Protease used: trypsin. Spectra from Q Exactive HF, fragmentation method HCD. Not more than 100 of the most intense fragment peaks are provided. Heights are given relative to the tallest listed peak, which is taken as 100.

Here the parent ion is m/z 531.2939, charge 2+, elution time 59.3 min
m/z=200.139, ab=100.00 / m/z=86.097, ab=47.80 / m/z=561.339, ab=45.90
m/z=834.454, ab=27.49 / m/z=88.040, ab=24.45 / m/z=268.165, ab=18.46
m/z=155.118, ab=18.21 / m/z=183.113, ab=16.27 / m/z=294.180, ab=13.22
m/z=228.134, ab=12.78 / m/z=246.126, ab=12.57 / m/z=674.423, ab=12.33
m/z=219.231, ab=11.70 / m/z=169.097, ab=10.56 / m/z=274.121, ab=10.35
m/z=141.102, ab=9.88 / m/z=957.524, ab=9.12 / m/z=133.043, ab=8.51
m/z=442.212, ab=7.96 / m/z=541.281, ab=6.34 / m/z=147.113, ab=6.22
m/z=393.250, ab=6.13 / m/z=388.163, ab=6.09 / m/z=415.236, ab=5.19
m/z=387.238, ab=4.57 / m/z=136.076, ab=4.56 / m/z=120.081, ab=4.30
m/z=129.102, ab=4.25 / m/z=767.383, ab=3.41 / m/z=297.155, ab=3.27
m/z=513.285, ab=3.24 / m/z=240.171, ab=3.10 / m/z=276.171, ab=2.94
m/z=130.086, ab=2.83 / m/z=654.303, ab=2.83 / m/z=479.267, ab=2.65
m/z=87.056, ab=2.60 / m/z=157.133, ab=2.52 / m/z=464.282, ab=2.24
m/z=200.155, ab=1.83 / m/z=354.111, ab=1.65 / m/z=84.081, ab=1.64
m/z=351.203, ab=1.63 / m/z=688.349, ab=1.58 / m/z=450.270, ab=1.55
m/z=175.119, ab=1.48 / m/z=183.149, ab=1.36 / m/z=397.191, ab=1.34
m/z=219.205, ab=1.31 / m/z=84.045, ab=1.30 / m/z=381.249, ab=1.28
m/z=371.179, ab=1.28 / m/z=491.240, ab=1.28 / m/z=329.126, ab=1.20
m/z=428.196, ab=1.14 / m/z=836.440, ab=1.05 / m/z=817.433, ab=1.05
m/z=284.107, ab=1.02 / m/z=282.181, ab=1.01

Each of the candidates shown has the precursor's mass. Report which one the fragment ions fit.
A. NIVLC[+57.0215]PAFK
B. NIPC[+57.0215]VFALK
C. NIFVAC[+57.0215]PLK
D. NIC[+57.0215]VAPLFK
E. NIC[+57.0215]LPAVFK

E, sequence NIC[+57.0215]LPAVFK.

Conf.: secure
Peaks accounted for: imm(K-NH3) 84.08, imm(L/I) 86.10, a1 87.06, imm(F) 120.08, y1-H2O 129.10, y1-NH3 130.09, imm(C(cam)) 133.04, int. PA-CO 141.10, y1 147.11, int. PA 169.10, a2 200.14, b2 228.13, int. IC[+57.0215]-CO 246.13, int. PAV 268.17, int. IC[+57.0215] 274.12, y2-H2O 276.17, int. LPA 282.18, y2 294.18, int. LPAV 381.25, b3 388.16, y3 393.25, int. PAVF 415.24, int. C[+57.0215]LPA 442.21, y4 464.28, y5 561.34, y6 674.42, y7-NH3 817.43, y7 834.45